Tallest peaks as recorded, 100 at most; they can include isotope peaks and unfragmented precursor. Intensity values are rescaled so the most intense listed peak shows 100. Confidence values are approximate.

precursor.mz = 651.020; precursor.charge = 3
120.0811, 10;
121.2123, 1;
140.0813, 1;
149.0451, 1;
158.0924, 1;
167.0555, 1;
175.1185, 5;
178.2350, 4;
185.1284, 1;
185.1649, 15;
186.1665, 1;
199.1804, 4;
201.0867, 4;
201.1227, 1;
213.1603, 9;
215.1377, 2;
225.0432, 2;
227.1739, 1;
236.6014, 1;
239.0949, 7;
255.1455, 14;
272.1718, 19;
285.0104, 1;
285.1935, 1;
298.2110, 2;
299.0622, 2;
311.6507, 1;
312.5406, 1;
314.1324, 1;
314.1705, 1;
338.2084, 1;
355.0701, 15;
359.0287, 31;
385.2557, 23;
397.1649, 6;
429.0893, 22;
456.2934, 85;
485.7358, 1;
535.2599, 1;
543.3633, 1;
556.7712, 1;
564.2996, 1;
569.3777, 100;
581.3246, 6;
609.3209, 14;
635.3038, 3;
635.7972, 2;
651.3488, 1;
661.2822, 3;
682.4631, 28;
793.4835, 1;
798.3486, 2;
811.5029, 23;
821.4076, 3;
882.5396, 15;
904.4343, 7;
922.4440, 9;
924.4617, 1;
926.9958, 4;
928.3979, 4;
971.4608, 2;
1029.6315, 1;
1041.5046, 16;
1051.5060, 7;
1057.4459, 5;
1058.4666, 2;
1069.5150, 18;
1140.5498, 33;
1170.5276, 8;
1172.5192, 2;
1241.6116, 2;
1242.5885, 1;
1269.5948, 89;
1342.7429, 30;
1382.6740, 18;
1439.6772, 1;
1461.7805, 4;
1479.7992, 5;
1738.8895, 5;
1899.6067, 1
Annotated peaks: 175.1185 y1, 272.1718 y2, 385.2557 y3, 456.2934 y4, 569.3777 y5, 285.1935 y5^2, 682.4631 y6, 811.5029 y7, 882.5396 y8, 1342.7429 y12, 1479.7992 y13, 1738.8895 y15, 213.1603 b2, 609.3209 b5, 821.4076 b7, 922.4440 b8, 1069.5150 b9, 535.2599 b9^2, 1140.5498 b10, 1269.5948 b11, 635.3038 b11^2, 1382.6740 b12, 158.0924 y1-NH3, 255.1455 y2-NH3, 793.4835 y7-H2O, 1461.7805 y13-H2O, 904.4343 b8-H2O, 1051.5060 b9-H2O, 185.1649 a2, 581.3246 a5, 185.1284 int(LA), 199.1804 int(IL-CO), 201.0867 int(AE), 227.1739 int(IL), 298.2110 int(ILA), 314.1324 int(PDT), 314.1705 int(AEI), 397.1649 int(MQH), 661.2822 int(PDTFAE), 120.0811 F immonium, 186.1665 a2 M+1
Suggested sequence: VLMQHPDTFAEILAIPR, probability 0.99
Monoisotopic mass: 1950.0397 Da | Intensity explained: 80% | Bond coverage: 13 of 16 | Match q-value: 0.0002 | Species: Trichoplusia ni

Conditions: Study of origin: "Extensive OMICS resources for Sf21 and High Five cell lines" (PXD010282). Species listed for the study: Spodoptera frugiperda and Trichoplusia ni. Recorded for this sample: strain: High Five; material: cells; extract: tryptic peptides, high pH reversed-phase prefractionated; method: MaxQuant Andromeda peak list, HCD FTMS. Digestion of the proteins employed trypsin. Processing: isotope clusters collapsed and converted to charge 1; other peaks left as measured.